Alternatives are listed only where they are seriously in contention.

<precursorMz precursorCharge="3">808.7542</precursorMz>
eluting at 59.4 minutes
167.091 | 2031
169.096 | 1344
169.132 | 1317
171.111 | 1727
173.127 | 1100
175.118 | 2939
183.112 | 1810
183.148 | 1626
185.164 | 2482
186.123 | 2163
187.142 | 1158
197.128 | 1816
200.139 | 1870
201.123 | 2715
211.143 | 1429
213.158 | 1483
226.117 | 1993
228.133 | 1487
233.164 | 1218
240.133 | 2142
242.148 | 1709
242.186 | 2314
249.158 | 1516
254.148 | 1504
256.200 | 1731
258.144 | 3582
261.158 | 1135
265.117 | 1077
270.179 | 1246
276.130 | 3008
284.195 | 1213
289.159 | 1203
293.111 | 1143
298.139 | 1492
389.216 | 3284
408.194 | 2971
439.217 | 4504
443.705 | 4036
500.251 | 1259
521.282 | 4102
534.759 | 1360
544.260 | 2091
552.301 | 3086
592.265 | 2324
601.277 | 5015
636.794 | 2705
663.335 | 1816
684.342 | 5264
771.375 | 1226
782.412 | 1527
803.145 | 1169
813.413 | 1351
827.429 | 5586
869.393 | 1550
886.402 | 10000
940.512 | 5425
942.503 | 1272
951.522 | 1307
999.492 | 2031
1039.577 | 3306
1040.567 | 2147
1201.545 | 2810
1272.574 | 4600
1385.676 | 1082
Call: (cam)-VNHLYSDLSDALVIFQLYEK (confidence 40%); else VNH(cam)LYSDLSDALVIFQLYEK (confidence 25%); else another sequence or form (confidence 35%)
Observed mass: 2423.241 Da
Assignments (top candidate): 173.127: int LS-CO | 183.112: int LS-H2O | 185.164: int LV-CO | 201.123: int LS | 213.158: int LV | 233.164: int IF-CO | 242.148: int QL | 258.144: y2-H2O | 261.158: int IF | 265.117: int YE-CO | 284.195: int ALV | 293.111: int YE | 389.216: int IFQ | 408.194: b3 | 439.217: y3 | 443.705: b7 2+ | 500.251: b8 2+ | 521.282: b4 | 534.759: b9-H2O 2+ | 552.301: y4 | 592.265: b10-H2O 2+ | 601.277: b10 2+ | 636.794: b11 2+ | 663.335: y5-NH3 | 684.342: b5 | 771.375: b6 | 827.429: y6 | 886.402: b7 | 940.512: y7 | 999.492: b8 | 1039.577: y8 | 1201.545: b10 | 1272.574: b11 | 1385.676: b12

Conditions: Sample details: genotype: wild type. Proteins were cut into peptides with trypsin. Fragmentation by HCD.